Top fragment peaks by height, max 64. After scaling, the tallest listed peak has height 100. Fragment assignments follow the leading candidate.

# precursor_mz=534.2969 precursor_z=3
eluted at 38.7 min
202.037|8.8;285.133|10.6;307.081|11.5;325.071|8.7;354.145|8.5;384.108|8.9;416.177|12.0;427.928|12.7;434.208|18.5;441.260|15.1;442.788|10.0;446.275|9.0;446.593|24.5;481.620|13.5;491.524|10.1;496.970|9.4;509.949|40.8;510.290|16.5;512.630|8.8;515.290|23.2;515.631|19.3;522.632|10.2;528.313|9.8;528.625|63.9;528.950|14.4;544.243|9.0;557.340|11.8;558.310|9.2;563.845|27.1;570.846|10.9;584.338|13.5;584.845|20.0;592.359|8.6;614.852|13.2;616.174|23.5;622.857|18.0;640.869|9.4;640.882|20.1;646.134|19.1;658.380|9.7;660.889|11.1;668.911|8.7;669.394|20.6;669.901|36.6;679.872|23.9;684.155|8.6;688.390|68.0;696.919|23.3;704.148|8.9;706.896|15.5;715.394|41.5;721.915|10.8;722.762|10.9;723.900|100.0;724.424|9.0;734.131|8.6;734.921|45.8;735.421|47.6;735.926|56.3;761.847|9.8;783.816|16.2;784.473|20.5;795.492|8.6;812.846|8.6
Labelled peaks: 723.90 = y12(2+) | 688.39 = y11(2+) | 528.63 = p-17(3+) | 735.93 = b13(2+) 13C2 | 735.42 = b13(2+) 13C | 734.92 = b13(2+) | 715.39 = y12-17(2+) | 679.87 = y11-17(2+) | 515.29 = y13(3+) | 669.39 = b12(2+) | 640.88 = b11(2+) | 434.21 = y4 | 584.34 = b10(2+) | 614.85 = y10(2+) | 660.89 = b12-17(2+) | 558.31 = y9(2+)
Peptide candidates:
  GPAFLRKLFHLGMN - 99%
Modified residues: none
Calculated monoisotopic mass: 1599.8708 Da
Error: -1.2 ppm
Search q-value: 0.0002
Organism: Mus musculus
Neutral mass: 1599.869 Da
Residues whose order the peaks leave open: R6-H10

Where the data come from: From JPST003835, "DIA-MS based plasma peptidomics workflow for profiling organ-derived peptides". Taxon: Mus musculus. Conditions of this sample: material: kidney; extract: endogenous peptide extract. Prep note: protease digestion skipped. Instrument used: timsTOF HT.